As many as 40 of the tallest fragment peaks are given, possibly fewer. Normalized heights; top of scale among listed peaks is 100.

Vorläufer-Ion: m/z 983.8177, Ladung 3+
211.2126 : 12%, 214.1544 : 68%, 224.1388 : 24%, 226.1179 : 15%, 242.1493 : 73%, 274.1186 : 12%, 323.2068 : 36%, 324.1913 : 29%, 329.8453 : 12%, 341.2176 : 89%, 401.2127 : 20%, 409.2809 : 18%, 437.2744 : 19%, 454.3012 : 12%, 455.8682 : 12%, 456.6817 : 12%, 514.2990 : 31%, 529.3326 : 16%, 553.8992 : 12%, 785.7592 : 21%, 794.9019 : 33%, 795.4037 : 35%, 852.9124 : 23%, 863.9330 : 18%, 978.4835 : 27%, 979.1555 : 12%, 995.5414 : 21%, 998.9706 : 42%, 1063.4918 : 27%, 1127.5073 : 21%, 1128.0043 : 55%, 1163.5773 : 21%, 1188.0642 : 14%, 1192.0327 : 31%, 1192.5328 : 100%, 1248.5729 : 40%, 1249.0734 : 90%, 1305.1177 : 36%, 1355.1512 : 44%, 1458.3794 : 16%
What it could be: {"QLVILEEEYEDISMDTLREELPER": "strong, 90%"}
Elemental formula: C127H205N31O47S
Mass error: -0.4 ppm
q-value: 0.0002
Protein's organism: Sparus aurata
Measured neutral mass: 2948.431 Da
Fragment ions: 401.2127 is y3, 514.2990 is y4, 794.9019 is y13^2+, 1127.5073 is y18^2+, 1192.0327 is y19^2+, 1248.5729 is y20^2+, 1305.1177 is y21^2+, 242.1493 is b2, 341.2176 is b3, 454.3012 is b4, 224.1388 is b2-H2O, 323.2068 is b3-H2O, 324.1913 is b3-NH3, 437.2744 is b4-NH3, 214.1544 is a2, 795.4037 is y13^2+ isotope, 1128.0043 is y18^2+ isotope, 1249.0734 is y20^2+ isotope

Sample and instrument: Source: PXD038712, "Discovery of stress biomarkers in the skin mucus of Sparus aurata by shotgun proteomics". organism=Sparus aurata. Recorded for this sample: material: skin mucus; treatment: hypoxia. The proteins had been digested by trypsin. Instrument = Q Exactive.